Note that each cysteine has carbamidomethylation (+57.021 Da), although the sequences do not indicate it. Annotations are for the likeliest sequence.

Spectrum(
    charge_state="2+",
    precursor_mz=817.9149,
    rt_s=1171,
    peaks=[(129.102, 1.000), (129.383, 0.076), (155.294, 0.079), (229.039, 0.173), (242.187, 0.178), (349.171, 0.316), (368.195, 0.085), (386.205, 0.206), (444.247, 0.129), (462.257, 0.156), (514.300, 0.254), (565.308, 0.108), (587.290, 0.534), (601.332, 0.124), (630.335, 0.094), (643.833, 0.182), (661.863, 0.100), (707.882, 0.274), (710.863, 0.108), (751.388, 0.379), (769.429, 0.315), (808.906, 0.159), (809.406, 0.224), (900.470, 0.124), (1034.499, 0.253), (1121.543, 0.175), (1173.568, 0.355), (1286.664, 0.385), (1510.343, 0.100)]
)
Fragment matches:
| m/z | ion |
|---|---|
| 242.187 | internal LK |
| 349.171 | y3 |
| 368.195 | b4-H2O |
| 386.205 | b4 |
| 444.247 | y4-H2O |
| 462.257 | y4 |
| 514.300 | b5 |
| 587.290 | b12++ |
| 601.332 | b6 |
| 643.833 | b13++ |
| 707.882 | b14++ |
| 751.388 | b15++ |
| 808.906 | precursor-H2O++ |
| 809.406 | precursor-NH3++ |
| 900.470 | b9 |
| 1034.499 | y10 |
| 1121.543 | y11 |
| 1173.568 | b12 |
| 1286.664 | b13 |
Potential peptides:
1) KGAEKSPTTSADLKSD, 0.99
Molecular formula: C67H115N19O28 | Theoretical neutral mass: 1633.8159 Da | Mass error: -0.4 ppm | Explained intensity: 68% | Bond coverage: 8 of 15 | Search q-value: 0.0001 | Source protein: Isoform 2 of Breast carcinoma-amplified sequence 1 (BCAS1, O75363-2) | Position in protein: 354-369 | Species: Homo sapiens

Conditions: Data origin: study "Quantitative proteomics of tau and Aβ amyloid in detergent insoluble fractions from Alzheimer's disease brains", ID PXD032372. Origin (species): Homo sapiens. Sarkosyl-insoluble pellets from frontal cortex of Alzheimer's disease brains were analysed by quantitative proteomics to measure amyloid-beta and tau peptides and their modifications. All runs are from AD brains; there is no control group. Experimental condition: material: frontal cortex; clinical group: Alzheimer's disease. The enzyme used for digestion was Lys-N. MS/MS on Orbitrap Eclipse, fragmentation by HCD.